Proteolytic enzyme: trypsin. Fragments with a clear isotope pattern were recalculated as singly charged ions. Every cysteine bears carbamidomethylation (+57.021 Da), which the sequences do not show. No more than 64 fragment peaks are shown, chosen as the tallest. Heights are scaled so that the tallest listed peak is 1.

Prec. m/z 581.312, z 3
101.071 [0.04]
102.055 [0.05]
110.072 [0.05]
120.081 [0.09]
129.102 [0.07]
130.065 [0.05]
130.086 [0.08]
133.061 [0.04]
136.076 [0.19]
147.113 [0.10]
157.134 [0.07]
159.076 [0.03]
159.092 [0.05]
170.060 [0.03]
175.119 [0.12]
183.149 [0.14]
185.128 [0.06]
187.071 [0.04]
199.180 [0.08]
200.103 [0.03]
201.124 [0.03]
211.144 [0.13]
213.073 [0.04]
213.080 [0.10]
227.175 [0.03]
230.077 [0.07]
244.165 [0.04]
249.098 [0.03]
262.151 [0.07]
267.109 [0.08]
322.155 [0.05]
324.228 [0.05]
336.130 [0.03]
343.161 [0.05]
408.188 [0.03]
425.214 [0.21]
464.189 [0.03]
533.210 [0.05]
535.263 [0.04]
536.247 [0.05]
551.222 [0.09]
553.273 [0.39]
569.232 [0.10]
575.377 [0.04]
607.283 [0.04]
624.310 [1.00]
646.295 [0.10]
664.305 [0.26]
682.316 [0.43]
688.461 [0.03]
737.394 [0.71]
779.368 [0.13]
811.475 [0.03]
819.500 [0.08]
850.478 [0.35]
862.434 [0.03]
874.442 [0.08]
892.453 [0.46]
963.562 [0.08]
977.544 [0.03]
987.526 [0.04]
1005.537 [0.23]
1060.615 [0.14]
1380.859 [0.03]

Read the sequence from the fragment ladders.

The 3+ precursor at m/z 581.312 corresponds to a neutral mass of 1740.914 Da.

Starting from water plus a proton (19.018), the y series reads from the C-terminus:
y1 175.119: +156.101 = R
y2 262.151: +87.032 = S
y3 425.214: +163.063 = Y
y4 553.273: +128.059 = Q
y5 624.310: +71.037 = A
y6 737.394: +113.084 = L/I
y7 850.478: +113.084 = L/I
y8 963.562: +113.084 = L/I
y9 1060.615: +97.053 = P
From the final y ion to the full peptide (MH+): 681.31 = an open gap

b series, N-terminal end first, starting from the mass of a proton (1.007):
b2 267.109: +266.102 = a gap (could be E + H, in either order)
b ion 569.232: +302.123 = an open gap
b ion 682.316: +113.084 = L/I
b ion 779.368: +97.052 = P
b ion 892.453: +113.085 = L/I
b ion 1005.537: +113.084 = L/I

Putting the steps together: {266.102}{302.123}LPLLLAQYSR. This is not a full sequence. I and L are not distinguished.

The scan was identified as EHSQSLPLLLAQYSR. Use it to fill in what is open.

- EH: calculated 266.102, observed 266.102
- SQS: calculated 302.123, observed 302.123
Peptide mass: 1740.916 Da (calculated).

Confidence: 0.99
Peak labels: 101.071 immonium Q, 102.055 a1, 110.072 immonium H, 136.076 immonium Y, 157.134 int(LA-28), 175.119 y1, 183.149 int(LP-28), 185.128 int(LA), 199.180 int(LL-28), 200.103 int(AQ), 201.124 int(SL), 211.144 int(LP), 227.175 int(LL), 249.098 b2-18, 262.151 y2, 267.109 b2, 324.228 int(LPL), 336.130 b3-18, 408.188 y3-17, 425.214 y3, 464.189 b4-18, 535.263 y4-18, 536.247 y4-17, 551.222 b5-18, 553.273 y4, 569.232 b5, 607.283 y5-17, 624.310 y5, 664.305 b6-18, 682.316 b6, 737.394 y6, 779.368 b7, 850.478 y7, 874.442 b8-18, 892.453 b8, 963.562 y8, 977.544 a9, 987.526 b9-18, 1005.537 b9, 1060.615 y9